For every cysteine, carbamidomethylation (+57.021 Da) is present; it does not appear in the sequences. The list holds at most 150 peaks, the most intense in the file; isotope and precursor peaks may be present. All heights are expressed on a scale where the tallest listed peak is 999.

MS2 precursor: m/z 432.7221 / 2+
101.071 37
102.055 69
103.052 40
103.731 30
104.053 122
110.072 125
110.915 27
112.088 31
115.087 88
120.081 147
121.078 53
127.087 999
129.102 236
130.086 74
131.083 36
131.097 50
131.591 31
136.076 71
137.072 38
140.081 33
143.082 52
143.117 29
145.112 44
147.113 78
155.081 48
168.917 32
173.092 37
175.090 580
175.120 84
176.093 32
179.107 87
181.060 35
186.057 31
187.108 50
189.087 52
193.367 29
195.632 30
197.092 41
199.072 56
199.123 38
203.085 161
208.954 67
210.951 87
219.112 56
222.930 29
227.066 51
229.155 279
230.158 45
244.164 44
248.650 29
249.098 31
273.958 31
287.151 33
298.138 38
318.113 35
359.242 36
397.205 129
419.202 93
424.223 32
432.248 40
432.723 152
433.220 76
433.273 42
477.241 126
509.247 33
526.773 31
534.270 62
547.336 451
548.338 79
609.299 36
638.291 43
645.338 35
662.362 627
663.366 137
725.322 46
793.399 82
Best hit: AMDFRPK
How sure: 98%
Mods: none | Calculated monoisotopic mass: 863.4324 Da | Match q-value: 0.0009 | Protein: Serine hydroxymethyltransferase (LOC112292574, A9TQS1) | Measured neutral mass: 863.430 Da | Order taken from the database: F4-R5
Peaks accounted for:
m/z 662.362: y5
m/z 175.090: a2
m/z 547.336: y4
m/z 129.102: y1-H2O
m/z 203.085: b2
m/z 432.723: prec^2
m/z 120.081: F immonium
m/z 663.366: y5 iso1
m/z 397.205: y6^2
m/z 104.053: M immonium
m/z 419.202: internal DFR
m/z 793.399: y6
m/z 548.338: y4 iso1
m/z 147.113: y1
m/z 130.086: y1-NH3
m/z 244.164: y2
m/z 318.113: b3
m/z 645.338: y5-NH3
m/z 176.093: a2 iso1
m/z 112.088: R-NH3 immonium

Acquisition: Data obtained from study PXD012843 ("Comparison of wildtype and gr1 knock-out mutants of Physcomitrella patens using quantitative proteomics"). The sample is from Physcomitrium patens. Recorded for this sample: material: protonema; treatment: high light; time: 1 h; mixed genotypes: wild type background (plastid roGFP2 sensor line) and gr1 knockout. Peptides were produced with trypsin as the protease. Fragmentation: HCD; instrument: Q Exactive.